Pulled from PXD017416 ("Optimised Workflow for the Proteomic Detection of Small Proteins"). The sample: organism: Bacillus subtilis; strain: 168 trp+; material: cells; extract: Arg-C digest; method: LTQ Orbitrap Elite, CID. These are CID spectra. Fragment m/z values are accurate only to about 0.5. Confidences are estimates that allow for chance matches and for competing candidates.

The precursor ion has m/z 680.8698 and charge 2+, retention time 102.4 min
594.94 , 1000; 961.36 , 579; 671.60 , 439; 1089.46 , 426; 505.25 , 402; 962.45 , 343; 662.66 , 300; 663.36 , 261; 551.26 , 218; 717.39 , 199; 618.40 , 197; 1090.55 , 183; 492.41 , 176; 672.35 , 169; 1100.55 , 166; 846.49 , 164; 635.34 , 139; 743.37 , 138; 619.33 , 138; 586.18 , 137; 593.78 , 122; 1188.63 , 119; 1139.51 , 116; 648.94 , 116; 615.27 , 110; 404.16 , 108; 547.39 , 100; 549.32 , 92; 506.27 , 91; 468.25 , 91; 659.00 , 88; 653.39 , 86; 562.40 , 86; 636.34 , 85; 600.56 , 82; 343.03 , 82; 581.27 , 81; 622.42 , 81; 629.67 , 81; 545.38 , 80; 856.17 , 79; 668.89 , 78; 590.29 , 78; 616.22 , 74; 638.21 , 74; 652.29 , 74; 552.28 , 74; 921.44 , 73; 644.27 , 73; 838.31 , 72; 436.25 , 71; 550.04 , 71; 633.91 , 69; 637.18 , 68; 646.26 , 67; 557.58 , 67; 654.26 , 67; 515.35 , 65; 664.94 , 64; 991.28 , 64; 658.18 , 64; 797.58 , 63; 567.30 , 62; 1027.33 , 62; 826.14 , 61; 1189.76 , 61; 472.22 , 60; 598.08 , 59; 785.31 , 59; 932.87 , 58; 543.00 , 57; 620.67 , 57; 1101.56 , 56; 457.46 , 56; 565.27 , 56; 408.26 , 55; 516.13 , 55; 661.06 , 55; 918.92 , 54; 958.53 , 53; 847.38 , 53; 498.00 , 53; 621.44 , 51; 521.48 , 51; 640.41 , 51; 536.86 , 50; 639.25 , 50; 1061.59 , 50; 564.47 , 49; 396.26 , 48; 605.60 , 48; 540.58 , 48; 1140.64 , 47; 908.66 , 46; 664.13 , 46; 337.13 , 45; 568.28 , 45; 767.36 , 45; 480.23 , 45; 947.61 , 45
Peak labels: y(4) = 404.16, y(5) = 505.25, y(6) = 618.40, y(7) = 717.39, y(8) = 846.49, y(9) = 961.36, y(10) = 1089.46, y(10)++ = 545.38, y(11) = 1188.63, y(11)++ = 594.94, b(5) = 515.35, b(6) = 644.27, b(7) = 743.37, b(8)-H2O = 838.31, b(11)-H2O = 1139.51, prec-H2O++ = 671.60, y(5) M+1 = 506.27, y(8) M+1 = 847.38, y(9) M+1 = 962.45, y(10) M+1 = 1090.55, y(11) M+1 = 1189.76
Putative peptide: TAVQDEVITSLGK
Confidence: firm, 99%
Modified residues: none | Chemical formula: C58H101N15O22 | Calculated mass: 1359.7246 Da | Precursor error: +0.4 ppm | Intensity explained: 44% | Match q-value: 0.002 | Measured neutral mass: 1359.725 Da | Termini: one end was not made by the enzyme | Order not fixed by the main ion series: T1-A2, S10-K13